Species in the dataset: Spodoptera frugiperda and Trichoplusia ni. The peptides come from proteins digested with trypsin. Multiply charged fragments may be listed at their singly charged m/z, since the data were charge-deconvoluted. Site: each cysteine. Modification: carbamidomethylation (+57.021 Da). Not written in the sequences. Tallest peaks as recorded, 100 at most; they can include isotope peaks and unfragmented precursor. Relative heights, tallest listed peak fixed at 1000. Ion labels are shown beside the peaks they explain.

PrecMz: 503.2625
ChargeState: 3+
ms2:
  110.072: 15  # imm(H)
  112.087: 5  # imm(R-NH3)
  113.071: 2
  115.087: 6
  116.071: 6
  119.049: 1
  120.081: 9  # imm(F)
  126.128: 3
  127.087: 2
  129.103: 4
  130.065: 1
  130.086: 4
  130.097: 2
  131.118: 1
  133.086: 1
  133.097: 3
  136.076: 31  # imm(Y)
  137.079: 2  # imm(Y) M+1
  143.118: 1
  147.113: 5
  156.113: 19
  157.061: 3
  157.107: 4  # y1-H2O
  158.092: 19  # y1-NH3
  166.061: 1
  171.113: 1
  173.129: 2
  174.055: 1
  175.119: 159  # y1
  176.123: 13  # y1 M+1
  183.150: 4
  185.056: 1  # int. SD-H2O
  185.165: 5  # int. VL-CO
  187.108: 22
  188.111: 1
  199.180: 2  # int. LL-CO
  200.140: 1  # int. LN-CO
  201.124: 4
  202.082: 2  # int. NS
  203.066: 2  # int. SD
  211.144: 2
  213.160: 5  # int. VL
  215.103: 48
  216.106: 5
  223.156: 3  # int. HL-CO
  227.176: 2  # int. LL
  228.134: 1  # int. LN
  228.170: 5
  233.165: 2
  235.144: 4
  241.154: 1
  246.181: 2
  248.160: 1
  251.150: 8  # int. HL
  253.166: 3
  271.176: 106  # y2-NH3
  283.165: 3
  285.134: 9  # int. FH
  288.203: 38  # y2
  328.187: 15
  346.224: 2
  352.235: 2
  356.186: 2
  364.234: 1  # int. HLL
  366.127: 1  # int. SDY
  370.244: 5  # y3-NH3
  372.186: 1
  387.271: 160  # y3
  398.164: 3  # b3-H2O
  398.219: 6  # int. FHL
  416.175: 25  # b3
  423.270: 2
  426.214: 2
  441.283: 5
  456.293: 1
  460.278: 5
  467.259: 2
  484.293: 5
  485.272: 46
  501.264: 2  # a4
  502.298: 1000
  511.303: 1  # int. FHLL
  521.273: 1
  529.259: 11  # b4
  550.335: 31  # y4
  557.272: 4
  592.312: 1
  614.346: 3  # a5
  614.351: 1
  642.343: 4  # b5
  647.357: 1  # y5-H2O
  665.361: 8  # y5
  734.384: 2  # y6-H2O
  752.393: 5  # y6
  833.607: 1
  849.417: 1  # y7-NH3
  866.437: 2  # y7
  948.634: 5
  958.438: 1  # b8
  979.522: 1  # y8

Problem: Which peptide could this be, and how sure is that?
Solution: MFHLLNSDYVLR [99%]

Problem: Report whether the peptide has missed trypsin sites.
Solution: None were missed.

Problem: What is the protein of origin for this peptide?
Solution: TIP41-like protein (LOC118263633, A0A9R0CWK3, Spodoptera frugiperda), residues 222 to 233 (shared; other genes: 1).

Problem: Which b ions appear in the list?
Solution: b3, b4, b5 and b8.